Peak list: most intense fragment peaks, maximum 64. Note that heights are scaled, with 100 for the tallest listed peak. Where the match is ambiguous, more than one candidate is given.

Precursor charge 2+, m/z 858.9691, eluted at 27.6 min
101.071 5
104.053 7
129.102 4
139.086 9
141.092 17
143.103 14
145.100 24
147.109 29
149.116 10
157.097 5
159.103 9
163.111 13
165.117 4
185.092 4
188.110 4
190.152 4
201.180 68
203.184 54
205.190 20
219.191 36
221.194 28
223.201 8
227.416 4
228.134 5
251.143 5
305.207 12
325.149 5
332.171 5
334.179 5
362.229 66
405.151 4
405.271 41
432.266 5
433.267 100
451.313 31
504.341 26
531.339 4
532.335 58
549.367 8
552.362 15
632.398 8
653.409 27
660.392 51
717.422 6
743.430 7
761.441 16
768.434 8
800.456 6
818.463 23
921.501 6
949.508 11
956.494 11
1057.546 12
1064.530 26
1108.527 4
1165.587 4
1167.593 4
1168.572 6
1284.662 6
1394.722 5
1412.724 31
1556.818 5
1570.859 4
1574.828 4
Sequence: [+304.2054]-GAVQTGMDTTK[+304.2054] (prob. 0.99)
Intensity explained: 56%
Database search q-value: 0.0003
Order not fixed by the main ion series: none
Assignments:
101.071 5 Q immonium
104.053 7 M immonium
129.102 4 none
139.086 9 none
141.092 17 none
143.103 14 none
145.100 24 none
147.109 29 none
149.116 10 none
157.097 5 none
159.103 9 none
163.111 13 none
165.117 4 none
185.092 4 none
188.110 4 none
190.152 4 none
201.180 68 none
203.184 54 none
205.190 20 none
219.191 36 none
221.194 28 none
223.201 8 none
227.416 4 none
228.134 5 int VQ
251.143 5 none
305.207 12 tag ion
325.149 5 none
332.171 5 none
334.179 5 none
362.229 66 b1
405.151 4 none
405.271 41 a2
432.266 5 none
433.267 100 b2
451.313 31 y1
504.341 26 a3
531.339 4 none
532.335 58 b3
549.367 8 none
552.362 15 y2
632.398 8 a4
653.409 27 y3
660.392 51 b4
717.422 6 none
743.430 7 b5-H2O
761.441 16 b5
768.434 8 y4
800.456 6 b6-H2O
818.463 23 b6
921.501 6 a7
949.508 11 b7
956.494 11 y6
1057.546 12 y7
1064.530 26 b8
1108.527 4 none
1165.587 4 b9
1167.593 4 y8-H2O
1168.572 6 y8-NH3
1284.662 6 y9
1394.722 5 none
1412.724 31 none
1556.818 5 none
1570.859 4 none
1574.828 4 none

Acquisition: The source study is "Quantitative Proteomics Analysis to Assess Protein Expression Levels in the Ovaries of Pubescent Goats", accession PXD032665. Sample: Capra hircus. Enzyme: trypsin. The instrument in this experiment was Q Exactive HF.